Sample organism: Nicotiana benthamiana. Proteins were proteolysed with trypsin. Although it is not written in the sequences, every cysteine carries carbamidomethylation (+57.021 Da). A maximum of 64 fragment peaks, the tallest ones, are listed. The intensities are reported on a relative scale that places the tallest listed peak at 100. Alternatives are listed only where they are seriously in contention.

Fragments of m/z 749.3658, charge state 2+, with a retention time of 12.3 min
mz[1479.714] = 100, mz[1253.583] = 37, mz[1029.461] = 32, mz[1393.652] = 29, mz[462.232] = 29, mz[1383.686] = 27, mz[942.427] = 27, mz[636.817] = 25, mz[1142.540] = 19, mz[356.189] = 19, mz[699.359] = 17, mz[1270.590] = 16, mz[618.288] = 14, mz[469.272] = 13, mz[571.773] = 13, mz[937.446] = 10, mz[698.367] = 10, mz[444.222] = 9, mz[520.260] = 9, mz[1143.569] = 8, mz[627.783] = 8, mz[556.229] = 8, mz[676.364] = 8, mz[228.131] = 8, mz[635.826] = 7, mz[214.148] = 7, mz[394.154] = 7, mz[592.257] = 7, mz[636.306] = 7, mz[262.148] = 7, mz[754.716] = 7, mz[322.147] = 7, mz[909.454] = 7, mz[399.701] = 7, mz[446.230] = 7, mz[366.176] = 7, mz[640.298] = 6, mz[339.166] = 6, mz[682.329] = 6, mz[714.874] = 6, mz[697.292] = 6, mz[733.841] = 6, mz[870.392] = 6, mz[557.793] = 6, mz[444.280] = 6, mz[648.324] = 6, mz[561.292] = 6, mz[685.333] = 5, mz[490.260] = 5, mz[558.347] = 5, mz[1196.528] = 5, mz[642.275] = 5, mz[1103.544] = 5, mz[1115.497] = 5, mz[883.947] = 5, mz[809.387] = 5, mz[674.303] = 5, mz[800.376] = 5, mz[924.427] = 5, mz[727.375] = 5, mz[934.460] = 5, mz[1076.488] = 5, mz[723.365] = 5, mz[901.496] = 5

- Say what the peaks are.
  262.148	y(2)
462.232	y(4)
561.292	y(5)
698.367	y(6)
942.427	y(8)
1029.461	y(9)
1142.540	y(10)
571.773	y(10)(2+)
1270.590	y(11)
1383.686	y(12)
228.131	b(2)
356.189	b(3)
469.272	b(4)
800.376	b(7)
937.446	b(8)
444.222	y(4)-18
809.387	y(7)-18
924.427	y(8)-18
1253.583	y(11)-17
339.166	b(3)-17
366.176	int(EHV)

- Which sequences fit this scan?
  NLQLSDEHVEASR (99%)